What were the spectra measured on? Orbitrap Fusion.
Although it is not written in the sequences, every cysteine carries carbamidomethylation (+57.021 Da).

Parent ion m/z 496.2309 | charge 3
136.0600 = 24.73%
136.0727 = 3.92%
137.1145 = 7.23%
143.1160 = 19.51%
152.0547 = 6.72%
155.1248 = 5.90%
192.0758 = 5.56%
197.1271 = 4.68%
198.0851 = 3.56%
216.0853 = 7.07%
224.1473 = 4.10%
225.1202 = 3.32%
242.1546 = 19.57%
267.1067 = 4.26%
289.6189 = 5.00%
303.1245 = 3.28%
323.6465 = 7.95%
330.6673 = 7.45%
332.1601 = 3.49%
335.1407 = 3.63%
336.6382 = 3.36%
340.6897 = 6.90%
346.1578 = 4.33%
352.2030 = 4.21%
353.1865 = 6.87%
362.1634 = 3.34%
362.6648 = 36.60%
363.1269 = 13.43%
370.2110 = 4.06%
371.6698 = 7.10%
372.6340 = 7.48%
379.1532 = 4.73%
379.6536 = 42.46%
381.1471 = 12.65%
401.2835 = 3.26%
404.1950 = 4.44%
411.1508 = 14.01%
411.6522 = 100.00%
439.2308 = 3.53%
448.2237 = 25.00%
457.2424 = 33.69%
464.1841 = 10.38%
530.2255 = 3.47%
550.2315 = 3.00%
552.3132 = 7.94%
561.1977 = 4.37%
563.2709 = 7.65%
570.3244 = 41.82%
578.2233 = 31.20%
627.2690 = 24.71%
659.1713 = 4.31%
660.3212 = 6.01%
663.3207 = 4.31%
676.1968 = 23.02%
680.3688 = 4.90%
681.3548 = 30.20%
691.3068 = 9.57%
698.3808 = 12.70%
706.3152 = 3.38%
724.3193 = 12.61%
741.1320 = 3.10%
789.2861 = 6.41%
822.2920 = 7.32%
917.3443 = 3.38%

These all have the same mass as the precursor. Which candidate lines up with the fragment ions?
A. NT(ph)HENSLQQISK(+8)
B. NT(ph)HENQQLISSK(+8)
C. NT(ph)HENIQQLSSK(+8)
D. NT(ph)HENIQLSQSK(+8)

NT(ph)HENIQLSQSK(+8), candidate D. Ion matches (b and y): 3 for A, 3 for B, 7 for C and 9 for D.

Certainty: confident, 99%
Peaks accounted for: y1-H2O at 137.1145 | y1 at 155.1248 | b2-H3PO4 at 198.0851 | y2-H2O at 224.1473 | y2 at 242.1546 | b5-H3PO4^2 at 289.6189 | internal SQS at 303.1245 | b3-H3PO4 at 335.1407 | y6-H2O^2 at 340.6897 | b6-H3PO4^2 at 346.1578 | y3-H2O at 352.2030 | y3-NH3 at 353.1865 | y3 at 370.2110 | internal HEN at 381.1471 | y4-H2O at 439.2308 | y4 at 457.2424 | b4-H3PO4 at 464.1841 | y5-H2O at 552.3132 | y5 at 570.3244 | b5-H3PO4 at 578.2233 | b5-NH3 at 659.1713 | b5 at 676.1968 | y6-H2O at 680.3688 | y6-NH3 at 681.3548 | b6-H3PO4 at 691.3068 | y6 at 698.3808 | b6 at 789.2861 | b7 at 917.3443